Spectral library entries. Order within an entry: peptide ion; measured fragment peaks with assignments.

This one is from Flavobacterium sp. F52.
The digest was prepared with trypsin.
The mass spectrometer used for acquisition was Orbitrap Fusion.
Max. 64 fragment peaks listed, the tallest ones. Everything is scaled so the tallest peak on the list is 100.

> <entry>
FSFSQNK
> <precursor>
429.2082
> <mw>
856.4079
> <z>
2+
226.084: 4
226.115: 3
235.109: 5 [b2]
244.131: 7 [y2-NH3]
261.155: 7 [y2]
313.114: 3
323.168: 6
331.124: 4
331.145: 3
336.166: 4
344.172: 5
359.200: 3
359.244: 4
363.220: 4
364.166: 4 [b3-H2O]
371.161: 3
372.181: 15
389.209: 4 [y3]
392.232: 3
406.742: 6
413.188: 3
420.227: 10
421.207: 4
424.200: 4
440.231: 3
442.194: 4
442.207: 4
446.269: 5
458.234: 6 [y4-H2O]
468.237: 3
470.325: 3
476.244: 47 [y4]
485.309: 6
486.311: 15
497.253: 3
499.235: 3
555.329: 4
557.306: 4
574.324: 5
574.348: 4
582.307: 3
587.320: 3
588.270: 4
606.281: 3 [y5-NH3]
611.336: 3
615.349: 3
623.311: 55 [y5]
630.323: 3
639.325: 6
639.333: 7
647.317: 4
671.352: 8
688.373: 34
689.413: 3
692.334: 9 [y6-H2O]
693.316: 3 [y6-NH3]
699.346: 4
700.333: 3
710.344: 100 [y6]
720.329: 3
728.385: 3
731.444: 6
742.389: 3
759.407: 37
Reliability: high, 99%

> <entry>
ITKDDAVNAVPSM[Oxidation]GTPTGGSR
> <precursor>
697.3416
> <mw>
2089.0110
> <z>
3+
285.160: 2
372.702: 1
376.189: 1 [y4]
389.149: 1 [internal PSM[Oxidation]G]
420.710: 2 [b8-NH3++]
429.220: 13 [b8++]
430.197: 2
450.740: 2
451.247: 1
456.225: 4 [b9-NH3++]
456.293: 1
464.739: 38 [b9++]
472.183: 2
483.715: 3 [y10++]
490.197: 2 [internal PSM[Oxidation]GT]
491.758: 3
500.249: 4
500.254: 6
500.279: 6
500.774: 2
501.292: 1
505.794: 1
514.271: 13 [b10++]
523.237: 12 [y11-H2O++]
532.243: 100 [y11++]
563.311: 2
574.292: 22 [y6]
581.777: 6 [y12++]
582.299: 2
597.820: 1
644.324: 6 [b6]
670.824: 2 [b13-H2O++]
671.324: 2 [b13-NH3++]
675.341: 3 [y7]
676.598: 1
677.358: 2
679.830: 1 [b13++]
685.327: 2
689.717: 2
691.336: 2 [p-H2O+++]
692.003: 4
699.322: 3
714.339: 5 [y8-H2O]
732.360: 8 [y8]
743.393: 8 [b7]
745.407: 1
759.365: 2 [y16++]
759.865: 2 [y16++ M+1]
813.405: 3
815.388: 3
829.405: 2
857.438: 6 [b8]
879.399: 2 [y9]
902.430: 2 [y10-CH4SO]
911.434: 2 [b9-NH3]
928.472: 26 [b9]
938.953: 2
966.431: 5 [y10]
989.438: 1
999.475: 3 [y11-CH4SO]
999.536: 2 [a10]
1010.512: 3 [b10-NH3]
1027.538: 27 [b10]
1063.479: 47 [y11]
Reliability: high, 99%

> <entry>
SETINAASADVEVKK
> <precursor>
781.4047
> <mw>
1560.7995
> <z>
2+
252.108: 8
298.141: 11
300.120: 25 [b3-H2O]
301.141: 9
318.131: 57 [b3]
329.179: 13 [internal TIN]
374.276: 15 [y3]
385.205: 10
400.222: 11
413.200: 68 [b4-H2O]
413.242: 9
431.213: 25 [b4]
443.257: 10
453.247: 9
466.218: 17
502.220: 8
503.316: 18 [y4]
509.274: 11 [y10++]
519.276: 8
527.243: 18 [b5-H2O]
534.256: 16
545.247: 12 [b5]
553.259: 8
566.306: 24 [y11++]
566.804: 24 [y11++ M+1]
573.298: 8
574.242: 18
578.302: 12
588.285: 13
588.298: 14 [a6]
598.281: 16 [b6-H2O]
599.278: 17
600.274: 9
602.385: 21 [y5]
614.792: 8
616.291: 38 [b6]
622.846: 33 [y12++]
629.286: 9
640.305: 10
644.281: 10
665.358: 12
667.839: 17
669.318: 17 [b7-H2O]
670.303: 15 [b7-NH3]
673.364: 61 [y13++]
689.847: 32
690.342: 43
717.409: 12 [y6]
743.379: 15
755.387: 13
756.345: 15 [b8-H2O]
764.380: 32
772.399: 25 [p-H2O++]
772.889: 92 [p-NH3++]
783.313: 11
783.323: 13
788.447: 26 [y7]
875.482: 95 [y8]
946.520: 100 [y9]
1017.557: 30 [y10]
1018.558: 34 [y10 M+1]
1096.553: 9
1131.595: 76 [y11]
1234.606: 11
Reliability: high, 99%

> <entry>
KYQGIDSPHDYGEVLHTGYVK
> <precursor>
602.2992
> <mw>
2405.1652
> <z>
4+
414.199: 19 [internal QGID]
442.235: 18
501.245: 25
506.223: 72
539.265: 20
553.811: 76
562.295: 21
567.316: 85 [y5]
567.943: 41 [y15+++]
570.318: 45
570.820: 62
571.264: 29 [b10++]
590.332: 19 [b5]
593.312: 25
593.814: 51
594.789: 21
597.794: 22 [p-H2O++++]
598.042: 54 [p-NH3++++]
598.294: 36 [p-NH3++++ M+1]
613.312: 26
613.957: 44 [b16+++]
619.311: 35
619.348: 28
639.340: 22
663.311: 35
666.650: 20 [b18+++]
666.983: 35 [b18+++ M+1]
670.414: 23
671.362: 33
681.305: 22 [b12++]
681.813: 30
686.319: 19
700.005: 24
700.333: 53
704.369: 100 [y6]
706.329: 26
706.342: 33
706.363: 28
708.396: 18
712.002: 57
712.366: 27
715.327: 23
721.004: 28 [b19+++]
722.342: 20
723.326: 30
732.338: 23
734.347: 31
745.824: 24 [b13++]
746.325: 28 [b13++ M+1]
749.015: 20
754.380: 32
760.361: 39
792.389: 25 [b7]
795.364: 48 [b14++]
795.861: 57 [b14++ M+1]
808.397: 27
844.393: 20
847.425: 82
856.480: 21
916.535: 22 [y8]
962.450: 48 [b17-NH3++]
969.562: 33
974.481: 51
985.472: 18 [y18-NH3++]
Reliability: high, 99%

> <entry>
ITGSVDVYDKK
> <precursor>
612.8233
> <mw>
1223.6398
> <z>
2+
223.164: 6
250.159: 6
260.189: 6
276.170: 9
281.149: 8
285.130: 8
345.179: 11
359.187: 6 [b4]
364.231: 13
378.185: 6
384.195: 10 [y6++]
398.209: 5
407.195: 6
412.230: 8
438.168: 10
452.577: 7
460.204: 6
461.273: 5
475.180: 6
477.190: 8
488.258: 7
505.259: 8
521.195: 6
525.746: 6
539.762: 7
547.273: 10 [y10-H2O++]
548.323: 5
552.331: 9
553.296: 8 [y4]
555.776: 7
556.281: 100 [y10++]
559.814: 6
561.775: 6
568.270: 10
585.379: 6
604.305: 14 [p-NH3++]
604.795: 15
604.820: 10
615.272: 42
617.300: 11
621.294: 9
645.349: 9
646.308: 15
652.363: 12 [y5]
653.373: 15
663.334: 6
672.260: 8
676.397: 6
731.343: 30
767.388: 23 [y6]
768.435: 6
779.269: 5
861.382: 46
862.374: 12
864.407: 10
866.472: 7 [y7]
953.491: 10 [y8]
955.494: 6
974.472: 16
975.468: 17
1010.515: 46 [y9]
1093.558: 8 [y10-H2O]
1099.496: 6
1111.563: 25 [y10]
Reliability: high, 99%